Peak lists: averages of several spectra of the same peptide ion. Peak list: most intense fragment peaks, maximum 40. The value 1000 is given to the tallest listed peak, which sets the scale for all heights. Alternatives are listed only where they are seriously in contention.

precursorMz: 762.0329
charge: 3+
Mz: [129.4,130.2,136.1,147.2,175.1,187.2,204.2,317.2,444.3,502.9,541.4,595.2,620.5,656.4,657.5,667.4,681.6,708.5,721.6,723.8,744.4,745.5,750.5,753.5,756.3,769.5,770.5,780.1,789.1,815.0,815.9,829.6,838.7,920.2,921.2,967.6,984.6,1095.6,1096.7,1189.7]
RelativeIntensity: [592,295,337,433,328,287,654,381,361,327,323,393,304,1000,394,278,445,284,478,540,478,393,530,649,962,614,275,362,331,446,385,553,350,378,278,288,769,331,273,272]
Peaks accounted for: y1 +K = 147.2 | y2 +G = 204.2 | y3 +I = 317.2 | y6 +VYE = 708.5 | y10 = 1189.7 | y10++ = 595.2 | y14++ = 815.0 | y19+++ = 723.8 | b4 = 444.3 | b5 +P = 541.4 | b6 +D = 656.4 | b7 +L = 769.5 | b9 +PT = 967.6 | b10 +Q = 1095.6 | b12++ +HE = 681.6 | b14++ +QS = 789.1 | b15++ +V = 838.7 | b16++ +Y = 920.2 | b17++ +E = 984.6 | y2-NH3 = 187.2 | b15-H2O++ = 829.6 | prec-H2O+++ = 756.3 | imm. Y = 136.1 | b6 M+1 = 657.5 | b7 M+1 = 770.5 | b10 M+1 = 1096.7
Ranking:
1. N(deam)GRDPDLPTQHEQSVYEIGK, probability 99%
Mods: deamidation on N1 | Molecular formula: C97H150N28O36 | Calculated monoisotopic mass: 2283.0768 Da | Explained intensity: 67% | Bond coverage: 14 of 19

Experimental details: The sample material stems from Zea mays. The method of fragmentation was HCD. The fragment scans are low resolution (about ±0.5 m/z).